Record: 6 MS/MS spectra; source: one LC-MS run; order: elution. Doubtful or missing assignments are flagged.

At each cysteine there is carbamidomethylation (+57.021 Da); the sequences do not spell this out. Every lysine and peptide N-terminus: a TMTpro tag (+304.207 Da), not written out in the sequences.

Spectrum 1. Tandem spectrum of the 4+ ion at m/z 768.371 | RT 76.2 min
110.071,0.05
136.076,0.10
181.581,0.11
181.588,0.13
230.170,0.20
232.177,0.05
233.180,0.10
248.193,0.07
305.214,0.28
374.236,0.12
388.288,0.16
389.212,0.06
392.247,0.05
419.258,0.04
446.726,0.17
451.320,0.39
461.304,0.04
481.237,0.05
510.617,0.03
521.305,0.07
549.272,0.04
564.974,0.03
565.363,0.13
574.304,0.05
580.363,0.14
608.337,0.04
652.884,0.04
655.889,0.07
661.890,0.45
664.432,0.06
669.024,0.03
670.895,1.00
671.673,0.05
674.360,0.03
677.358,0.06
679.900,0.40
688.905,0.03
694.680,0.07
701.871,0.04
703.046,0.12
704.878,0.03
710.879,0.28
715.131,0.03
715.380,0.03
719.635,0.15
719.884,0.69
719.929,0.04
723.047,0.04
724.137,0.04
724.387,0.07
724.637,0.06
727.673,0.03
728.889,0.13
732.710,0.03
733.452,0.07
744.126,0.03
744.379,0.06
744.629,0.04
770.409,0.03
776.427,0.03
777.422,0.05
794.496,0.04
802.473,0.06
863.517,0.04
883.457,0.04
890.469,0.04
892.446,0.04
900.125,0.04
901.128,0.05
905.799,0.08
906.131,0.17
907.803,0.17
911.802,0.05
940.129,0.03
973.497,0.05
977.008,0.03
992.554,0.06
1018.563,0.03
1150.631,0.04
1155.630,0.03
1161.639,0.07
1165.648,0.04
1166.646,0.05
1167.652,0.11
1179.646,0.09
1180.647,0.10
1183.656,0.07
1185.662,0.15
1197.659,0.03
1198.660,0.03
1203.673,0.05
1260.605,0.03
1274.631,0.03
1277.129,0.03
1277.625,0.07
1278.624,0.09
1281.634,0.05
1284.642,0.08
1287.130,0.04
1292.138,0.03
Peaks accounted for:
* 451.320 = y1+ +K
* 580.363 = y2+ +E
* 794.496 = y4+ +IT
* 419.258 = b1+ +N
* 777.422 = b4+ +SRD
* 389.212 = b4++
* 892.446 = b5+ +D
* 446.726 = b5++
* 863.517 = y5-H3PO4+
* 992.554 = y6-H3PO4+
* 1155.630 = y7-H3PO4+
* 1277.625 = y15-H3PO4++
* 481.237 = b6-H3PO4++
* 136.076 = immonium Y
* 305.214 = whole tag
Candidate sequences:
1) NSRDDS[Phospho]YKYYES[Phospho]ITEK | 65%
2) NSRDDSY[Phospho]KYYES[Phospho]ITEK | 5%
The doubt is over which residue is modified.

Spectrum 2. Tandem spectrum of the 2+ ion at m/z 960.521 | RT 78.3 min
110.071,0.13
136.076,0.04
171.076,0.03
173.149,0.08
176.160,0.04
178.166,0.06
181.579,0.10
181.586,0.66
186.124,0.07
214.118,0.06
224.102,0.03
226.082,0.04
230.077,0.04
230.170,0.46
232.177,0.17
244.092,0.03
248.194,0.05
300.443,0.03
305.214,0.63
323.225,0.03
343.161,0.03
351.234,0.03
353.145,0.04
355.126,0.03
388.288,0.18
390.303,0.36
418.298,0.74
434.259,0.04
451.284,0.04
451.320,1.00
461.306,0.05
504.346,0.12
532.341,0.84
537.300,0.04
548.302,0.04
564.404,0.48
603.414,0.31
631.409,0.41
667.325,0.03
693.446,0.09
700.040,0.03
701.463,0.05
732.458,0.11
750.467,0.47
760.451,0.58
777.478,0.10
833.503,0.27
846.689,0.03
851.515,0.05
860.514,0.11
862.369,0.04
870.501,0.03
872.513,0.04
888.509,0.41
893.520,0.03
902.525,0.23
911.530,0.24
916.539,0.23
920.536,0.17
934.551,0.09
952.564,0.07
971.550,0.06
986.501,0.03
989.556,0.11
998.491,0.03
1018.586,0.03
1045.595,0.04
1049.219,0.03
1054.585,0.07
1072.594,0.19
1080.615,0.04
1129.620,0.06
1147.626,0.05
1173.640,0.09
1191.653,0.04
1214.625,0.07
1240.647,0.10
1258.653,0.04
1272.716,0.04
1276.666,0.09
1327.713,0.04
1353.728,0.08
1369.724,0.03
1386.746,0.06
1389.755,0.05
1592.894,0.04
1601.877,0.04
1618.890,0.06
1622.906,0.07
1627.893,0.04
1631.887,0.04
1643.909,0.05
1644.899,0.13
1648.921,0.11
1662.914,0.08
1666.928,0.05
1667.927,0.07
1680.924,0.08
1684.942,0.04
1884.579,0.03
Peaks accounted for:
* 451.320 = y1+ +K
* 564.404 = y2+ +I
* 693.446 = y3+ +E
* 750.467 = y4+ +G
* 418.298 = b1+ +L
* 532.341 = b2+ +N
* 631.409 = b3+ +V
* 760.451 = b4+ +E
* 888.509 = b5+ +Q
* 989.556 = b6+ +T
* 732.458 = y4-H2O+
* 833.503 = y5-H3PO4+
* 934.551 = y6-H3PO4+
* 1191.653 = y8-H3PO4+
* 870.501 = b5-H2O+
* 971.550 = b6-H2O+
* 1072.594 = b7-H3PO4+
* 1129.620 = b8-H3PO4+
* 1258.653 = b9-H3PO4+
* 390.303 = a1+
* 504.346 = a2+
* 603.414 = a3+
* 860.514 = a5+
* 911.530 = parent-H3PO4++
* 186.124 = internal-NV-CO
* 214.118 = internal-NV
* 343.161 = internal-NVE
* 305.214 = whole tag
Candidate sequences:
1) LNVEQTT[Phospho]GEIK | 85%
2) LNVEQT[Phospho]TGEIK | 10%
The doubt is over which residue is modified.

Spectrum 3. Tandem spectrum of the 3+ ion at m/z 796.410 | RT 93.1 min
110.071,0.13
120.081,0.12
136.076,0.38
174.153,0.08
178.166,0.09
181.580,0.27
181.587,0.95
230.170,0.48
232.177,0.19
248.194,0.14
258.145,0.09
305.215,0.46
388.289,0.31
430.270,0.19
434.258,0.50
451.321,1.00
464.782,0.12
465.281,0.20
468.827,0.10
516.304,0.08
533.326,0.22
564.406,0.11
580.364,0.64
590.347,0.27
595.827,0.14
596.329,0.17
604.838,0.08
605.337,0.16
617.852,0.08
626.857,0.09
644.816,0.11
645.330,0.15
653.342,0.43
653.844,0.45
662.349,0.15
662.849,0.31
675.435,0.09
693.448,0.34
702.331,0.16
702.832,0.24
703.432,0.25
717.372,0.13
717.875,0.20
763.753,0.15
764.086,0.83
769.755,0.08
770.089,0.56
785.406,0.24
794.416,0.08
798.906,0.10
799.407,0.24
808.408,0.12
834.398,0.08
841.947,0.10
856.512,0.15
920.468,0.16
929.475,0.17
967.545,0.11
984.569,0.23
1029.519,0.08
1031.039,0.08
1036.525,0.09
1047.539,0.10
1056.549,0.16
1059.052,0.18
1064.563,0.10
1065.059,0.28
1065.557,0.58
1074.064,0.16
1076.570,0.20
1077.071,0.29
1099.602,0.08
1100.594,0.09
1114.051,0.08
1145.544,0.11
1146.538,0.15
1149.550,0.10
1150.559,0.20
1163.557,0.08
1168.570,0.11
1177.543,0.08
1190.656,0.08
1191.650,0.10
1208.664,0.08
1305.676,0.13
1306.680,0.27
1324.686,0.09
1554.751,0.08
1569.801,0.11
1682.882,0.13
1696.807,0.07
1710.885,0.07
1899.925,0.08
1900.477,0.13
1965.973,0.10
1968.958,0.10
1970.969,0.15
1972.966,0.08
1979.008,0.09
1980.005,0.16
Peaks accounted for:
* 451.321 = y1+ +K
* 580.364 = y2+ +E
* 693.448 = y3+ +I
* 856.512 = y4+ +Y
* 984.569 = y5+ +Q
* 1099.602 = y6+ +D
* 434.258 = b1+ +E
* 533.326 = b2+ +V
* 590.347 = b3+ +G
* 703.432 = b4+ +L
* 430.270 = b5++ +R
* 644.816 = b8++ +S[Phospho]FD
* 702.331 = b9++ +D
* 675.435 = y3-H2O+
* 967.545 = y5-NH3+
* 464.782 = b6-H3PO4++
* 1190.656 = b8-H3PO4+
* 595.827 = b8-H3PO4++
* 1305.676 = b9-H3PO4+
* 653.342 = b9-H3PO4++
* 717.372 = b10-H3PO4++
* 798.906 = b11-H3PO4++
* 763.753 = parent-H3PO4+++
* 120.081 = immonium F
* 136.076 = immonium Y
* 305.215 = whole tag
* 596.329 = b8-H3PO4++ 13C
* 653.844 = b9-H3PO4++ 13C
* 702.832 = b9++ 13C
* 717.875 = b10-H3PO4++ 13C
* 1191.650 = b8-H3PO4+ 13C
Candidate sequences:
1) EVGLRS[Phospho]FDDQYIEK | 99%

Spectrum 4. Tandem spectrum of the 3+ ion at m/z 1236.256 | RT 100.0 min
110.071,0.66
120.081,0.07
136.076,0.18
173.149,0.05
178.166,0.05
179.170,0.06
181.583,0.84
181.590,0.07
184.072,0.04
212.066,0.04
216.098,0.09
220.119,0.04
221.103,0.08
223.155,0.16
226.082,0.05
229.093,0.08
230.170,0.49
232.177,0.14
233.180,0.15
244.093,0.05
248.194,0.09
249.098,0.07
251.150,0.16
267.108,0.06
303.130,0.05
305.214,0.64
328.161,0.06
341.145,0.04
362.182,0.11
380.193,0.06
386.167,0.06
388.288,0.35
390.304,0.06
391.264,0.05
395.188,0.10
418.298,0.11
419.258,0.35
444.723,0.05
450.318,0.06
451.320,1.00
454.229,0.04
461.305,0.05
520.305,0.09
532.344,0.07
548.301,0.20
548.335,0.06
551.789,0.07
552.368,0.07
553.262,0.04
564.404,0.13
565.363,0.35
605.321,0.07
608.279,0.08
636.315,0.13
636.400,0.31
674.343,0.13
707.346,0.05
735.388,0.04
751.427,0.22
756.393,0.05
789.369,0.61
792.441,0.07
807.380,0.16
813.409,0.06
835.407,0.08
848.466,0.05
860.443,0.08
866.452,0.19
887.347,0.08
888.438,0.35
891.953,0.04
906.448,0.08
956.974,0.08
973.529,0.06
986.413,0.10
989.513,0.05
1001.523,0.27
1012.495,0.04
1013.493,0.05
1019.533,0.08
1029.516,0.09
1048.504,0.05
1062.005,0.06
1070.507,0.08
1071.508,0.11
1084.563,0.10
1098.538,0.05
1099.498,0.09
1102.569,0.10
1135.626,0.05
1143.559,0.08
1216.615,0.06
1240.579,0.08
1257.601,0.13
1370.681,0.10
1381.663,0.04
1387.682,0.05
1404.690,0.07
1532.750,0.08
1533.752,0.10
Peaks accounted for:
* 451.320 = y1+ +K
* 565.363 = y2+ +N
* 636.400 = y3+ +A
* 751.427 = y4+ +D
* 866.452 = y5+ +D
* 1029.516 = y6+ +Y
* 1143.559 = y7+ +N
* 1257.601 = y8+ +N
* 1370.681 = y9+ +I
* 735.388 = y10++ +V
* 419.258 = b1+ +N
* 548.301 = b2+ +E
* 605.321 = b3+ +G
* 887.347 = b5+ +S[Phospho]D
* 986.413 = b6+ +V
* 1099.498 = b7+ +L
* 548.335 = y2-NH3+
* 1012.495 = y6-NH3+
* 1240.579 = y8-NH3+
* 674.343 = b4-H3PO4+
* 789.369 = b5-H3PO4+
* 888.438 = b6-H3PO4+
* 1001.523 = b7-H3PO4+
* 1102.569 = b8-H3PO4+
* 1216.615 = b9-H3PO4+
* 1404.690 = b11-H3PO4+
* 1532.750 = b12-H3PO4+
* 835.407 = b13-H3PO4++
* 891.953 = b14-H3PO4++
* 1013.493 = b16-H3PO4++
* 1070.507 = b17-H3PO4++
* 391.264 = a1+
* 520.305 = a2+
* 1071.508 = a7+
* 216.098 = internal-TN
* 223.155 = internal-HL-CO
* 226.082 = internal-EN-H2O
* 229.093 = internal-NN
* 244.093 = internal-EN
* 251.150 = internal-HL
* 303.130 = internal-TNS
* 328.161 = internal-NNV
* 362.182 = internal-HLE-H2O
* 380.193 = internal-HLE
* 110.071 = immonium H
* 136.076 = immonium Y
* 305.214 = whole tag
* 1533.752 = b12-H3PO4+ 13C
Candidate sequences:
1) NEGS[Phospho]DVLTNSTQHLENNVINNYDDANK | 99%

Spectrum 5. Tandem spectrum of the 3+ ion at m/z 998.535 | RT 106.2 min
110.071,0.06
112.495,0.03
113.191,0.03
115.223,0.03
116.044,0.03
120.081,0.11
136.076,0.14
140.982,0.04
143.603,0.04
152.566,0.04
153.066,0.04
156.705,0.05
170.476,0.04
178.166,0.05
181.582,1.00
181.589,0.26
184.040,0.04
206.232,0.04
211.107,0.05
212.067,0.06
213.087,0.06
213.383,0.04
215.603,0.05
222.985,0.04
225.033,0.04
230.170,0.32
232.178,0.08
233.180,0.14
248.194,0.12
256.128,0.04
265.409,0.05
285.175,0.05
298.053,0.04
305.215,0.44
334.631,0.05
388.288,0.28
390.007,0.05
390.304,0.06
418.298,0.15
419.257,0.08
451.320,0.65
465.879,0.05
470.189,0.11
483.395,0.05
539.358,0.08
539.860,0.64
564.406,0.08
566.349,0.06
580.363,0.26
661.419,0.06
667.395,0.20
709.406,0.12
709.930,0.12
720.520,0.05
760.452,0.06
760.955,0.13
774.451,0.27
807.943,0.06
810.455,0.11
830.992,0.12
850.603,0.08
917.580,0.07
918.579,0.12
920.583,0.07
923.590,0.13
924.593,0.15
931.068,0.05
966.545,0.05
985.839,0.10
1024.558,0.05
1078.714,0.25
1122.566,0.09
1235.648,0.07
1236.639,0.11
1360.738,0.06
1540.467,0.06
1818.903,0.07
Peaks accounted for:
* 451.320 = y1+ +K
* 580.363 = y2+ +E
* 709.406 = y3+ +E
* 810.455 = y4+ +T
* 418.298 = b1+ +I
* 850.603 = b2+ +K
* 1078.714 = b4+ +LD
* 539.860 = b4++
* 709.930 = b7++ +PNE
* 774.451 = b8++ +E
* 830.992 = b9++ +I
* 1122.566 = y7-H3PO4+
* 1235.648 = y8-H3PO4+
* 390.304 = a1+
* 470.189 = internal-PNEE
* 661.419 = internal-KLD
* 305.215 = whole tag
Candidate sequences:
1) IKLDPNEEILS[Phospho]NETEEK | 95%

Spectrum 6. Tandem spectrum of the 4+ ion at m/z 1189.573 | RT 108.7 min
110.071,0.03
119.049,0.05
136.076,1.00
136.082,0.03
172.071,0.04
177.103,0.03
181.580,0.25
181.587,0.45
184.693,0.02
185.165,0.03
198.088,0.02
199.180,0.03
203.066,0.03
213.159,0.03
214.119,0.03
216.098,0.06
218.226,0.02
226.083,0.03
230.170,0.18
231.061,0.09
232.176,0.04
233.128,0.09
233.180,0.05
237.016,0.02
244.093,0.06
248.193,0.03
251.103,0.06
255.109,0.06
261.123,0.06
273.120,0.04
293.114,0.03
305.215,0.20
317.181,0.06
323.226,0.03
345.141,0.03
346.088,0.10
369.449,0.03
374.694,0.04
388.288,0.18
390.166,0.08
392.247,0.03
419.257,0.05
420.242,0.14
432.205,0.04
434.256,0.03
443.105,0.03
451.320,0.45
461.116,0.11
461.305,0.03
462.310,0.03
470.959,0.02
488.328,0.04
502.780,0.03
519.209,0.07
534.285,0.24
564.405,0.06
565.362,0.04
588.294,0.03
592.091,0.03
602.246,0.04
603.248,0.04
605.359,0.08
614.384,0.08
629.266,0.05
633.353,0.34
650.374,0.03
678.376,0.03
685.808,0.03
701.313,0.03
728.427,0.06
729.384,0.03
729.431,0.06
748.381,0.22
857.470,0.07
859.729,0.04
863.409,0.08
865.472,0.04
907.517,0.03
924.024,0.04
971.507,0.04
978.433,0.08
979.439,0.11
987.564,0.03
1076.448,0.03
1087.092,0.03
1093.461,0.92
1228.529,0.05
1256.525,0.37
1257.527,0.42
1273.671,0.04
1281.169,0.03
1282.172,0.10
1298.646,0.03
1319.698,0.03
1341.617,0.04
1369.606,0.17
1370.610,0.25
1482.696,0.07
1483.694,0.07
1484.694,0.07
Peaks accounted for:
* 451.320 = y1+ +K
* 614.384 = y2+ +Y
* 728.427 = y3+ +N
* 857.470 = y4+ +E
* 971.507 = y5+ +N
* 420.242 = b1+ +D
* 534.285 = b2+ +N
* 633.353 = b3+ +V
* 748.381 = b4+ +D
* 863.409 = b5+ +D
* 978.433 = b6+ +D
* 1093.461 = b7+ +D
* 1256.525 = b8+ +Y
* 1369.606 = b9+ +L
* 1482.696 = b10+ +I
* 865.472 = y9-H3PO4++
* 1281.169 = y16-H3PO4++
* 392.247 = a1+
* 605.359 = a3+
* 1228.529 = a8+
* 1341.617 = a9+
* 172.071 = internal-NG
* 185.165 = internal-IV-CO
* 198.088 = internal-TN-H2O
* 203.066 = internal-DD-CO
* 213.159 = internal-IV
* 214.119 = internal-NV
* 216.098 = internal-TN
* 226.083 = internal-NE-H2O
* 231.061 = internal-DD
* 233.128 = internal-PY-CO
* 244.093 = internal-NE
* 255.109 = internal-NGT-H2O
* 261.123 = internal-PY
* 273.120 = internal-NGT
* 293.114 = internal-YE
* 345.141 = internal-TNE
* 346.088 = internal-DDD
* 390.166 = internal-EPY
* 461.116 = internal-DDDD
* 519.209 = internal-EPYE
* 136.076 = immonium Y
* 305.215 = whole tag
* 1257.527 = b8+ 13C
* 1370.610 = b9+ 13C
* 1483.694 = b10+ 13C
* 1484.694 = b10+ 13C2
Candidate sequences:
1) DNVDDDDYLIVNGTNEPYEETVIKT[Phospho]NENENYK | 85%
2) DNVDDDDYLIVNGTNEPYEET[Phospho]VIKTNENENYK | 5%
The doubt is over which residue is modified.

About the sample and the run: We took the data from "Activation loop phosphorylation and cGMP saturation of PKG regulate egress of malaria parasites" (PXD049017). The sample comes from Plasmodium falciparum 3D7. Recorded for this sample: strain: 3D7; material: schizonts; treatment: compound 2 for 2 h then washout for 15 min; extract: phosphopeptides (SMOAC TiO2 and Fe-NTA), high pH reversed-phase fraction; tmt mix: PKG-GFP control, pkg T695A and pkg T695E lines (rapamycin treated), 3 biological x 2 technical replicates; fraction: 4. Enzyme: trypsin. MS instrument: Orbitrap Eclipse | fragmentation: HCD.